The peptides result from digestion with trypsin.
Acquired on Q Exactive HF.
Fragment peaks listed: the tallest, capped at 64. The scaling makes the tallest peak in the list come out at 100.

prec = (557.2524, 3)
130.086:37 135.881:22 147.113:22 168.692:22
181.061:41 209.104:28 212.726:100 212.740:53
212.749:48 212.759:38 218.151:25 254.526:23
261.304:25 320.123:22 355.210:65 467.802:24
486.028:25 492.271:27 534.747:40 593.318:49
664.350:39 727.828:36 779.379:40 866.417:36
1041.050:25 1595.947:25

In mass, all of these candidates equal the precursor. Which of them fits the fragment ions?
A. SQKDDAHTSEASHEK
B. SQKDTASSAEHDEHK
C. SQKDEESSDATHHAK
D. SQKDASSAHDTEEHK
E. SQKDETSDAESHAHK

C. b and y ions matched to peaks: 2 for A, 2 for B, 9 for C, 2 for D and 5 for E.

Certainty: 0.99
Annotation: 147.113 [y1]; 218.151 [y2]; 355.210 [y3]; 492.271 [y4]; 593.318 [y5]; 664.350 [y6]; 779.379 [y7]; 866.417 [y8]; 727.828 [y13++]; 130.086 [y1-NH3]; 209.104 [internal HA]